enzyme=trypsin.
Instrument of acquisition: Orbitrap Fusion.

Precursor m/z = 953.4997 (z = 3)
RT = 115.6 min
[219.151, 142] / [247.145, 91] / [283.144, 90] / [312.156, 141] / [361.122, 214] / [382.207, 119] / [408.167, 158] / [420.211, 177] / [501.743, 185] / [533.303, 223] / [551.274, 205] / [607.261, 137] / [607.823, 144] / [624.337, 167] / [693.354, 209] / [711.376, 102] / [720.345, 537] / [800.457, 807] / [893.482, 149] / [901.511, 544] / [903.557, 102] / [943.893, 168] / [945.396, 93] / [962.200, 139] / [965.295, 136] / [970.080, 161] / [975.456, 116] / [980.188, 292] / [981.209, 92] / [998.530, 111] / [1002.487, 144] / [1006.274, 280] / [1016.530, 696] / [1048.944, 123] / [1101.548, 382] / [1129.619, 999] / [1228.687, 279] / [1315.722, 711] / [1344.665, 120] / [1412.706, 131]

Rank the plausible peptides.
#1 FVC(+58.01)AQLPNAVLESISVIDTPGILSGEK (0.99)

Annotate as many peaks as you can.
219.151: a(2), 247.145: b(2), 283.144: PNA internal, 361.122: C(+58.01)AQ internal, 408.167: b(3), 420.211: y(4), 533.303: y(5), 607.261: b(5), 624.337: PNAVLE internal, 720.345: b(6), 800.457: y(8), 901.511: y(9), 998.530: y(10)-H2O, 1002.487: b(9), 1016.530: y(10), 1101.548: b(10), 1129.619: y(11), 1228.687: y(12), 1315.722: y(13), 1412.706: b(13)-H2O

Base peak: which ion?
The ion observed at m/z 1129.619 is y(11). It represents the last 11 residues (IDTPGILSGEK), charge 1+.

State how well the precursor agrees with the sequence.
Theoretical m/z 953.5000; mass error -0.4 ppm.

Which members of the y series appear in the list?
y4, y5, y8, y9, y10, y11, y12 and y13.